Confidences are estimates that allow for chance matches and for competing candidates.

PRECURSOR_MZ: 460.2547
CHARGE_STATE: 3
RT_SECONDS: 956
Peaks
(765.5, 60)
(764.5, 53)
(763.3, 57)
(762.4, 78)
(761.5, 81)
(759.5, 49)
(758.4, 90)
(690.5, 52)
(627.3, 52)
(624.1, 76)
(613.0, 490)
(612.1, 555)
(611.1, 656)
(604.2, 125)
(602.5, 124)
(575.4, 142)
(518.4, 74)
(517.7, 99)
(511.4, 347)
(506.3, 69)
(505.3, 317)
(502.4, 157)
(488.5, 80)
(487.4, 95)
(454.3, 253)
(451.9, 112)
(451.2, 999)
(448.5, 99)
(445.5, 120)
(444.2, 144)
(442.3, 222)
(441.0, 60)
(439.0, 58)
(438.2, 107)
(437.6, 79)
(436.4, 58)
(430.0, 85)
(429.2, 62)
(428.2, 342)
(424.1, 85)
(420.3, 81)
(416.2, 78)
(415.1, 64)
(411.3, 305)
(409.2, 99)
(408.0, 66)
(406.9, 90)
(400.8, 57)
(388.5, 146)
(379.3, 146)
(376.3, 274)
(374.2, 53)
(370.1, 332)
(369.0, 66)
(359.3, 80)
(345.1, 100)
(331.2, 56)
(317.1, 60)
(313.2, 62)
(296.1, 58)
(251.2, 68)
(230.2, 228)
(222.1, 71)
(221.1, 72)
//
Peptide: (+229.16)-DRC(+57.02)NVEK(+229.16)
Match probability: 99%
Formula: C51[13C]8H101N15[15N]2O18S | Calculated mass: 1377.7440 Da | Error: -1.3 ppm | Explained intensity: 17% | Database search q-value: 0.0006 | Order not shown by the fragments: R2-N4
Labelled peaks:
ion	m/z
b1	345.1
y1	376.3
b4-H2O(2+)	379.3
b4(2+)	388.5
precursor-H2O(3+)	454.3
y2-H2O	487.4
b6(2+)	502.4
y2	505.3
y2 13C	506.3
y6(2+)	517.7

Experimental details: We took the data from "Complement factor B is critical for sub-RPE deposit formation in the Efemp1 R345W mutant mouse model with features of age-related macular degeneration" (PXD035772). Source organism: Mus musculus. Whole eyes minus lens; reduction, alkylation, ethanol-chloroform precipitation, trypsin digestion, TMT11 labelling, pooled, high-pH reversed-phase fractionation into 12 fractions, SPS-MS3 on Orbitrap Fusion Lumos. Digestion protease: trypsin. Fragmentation: CID; instrument: Orbitrap Fusion Lumos. Fragment tolerance: 0.5 m/z.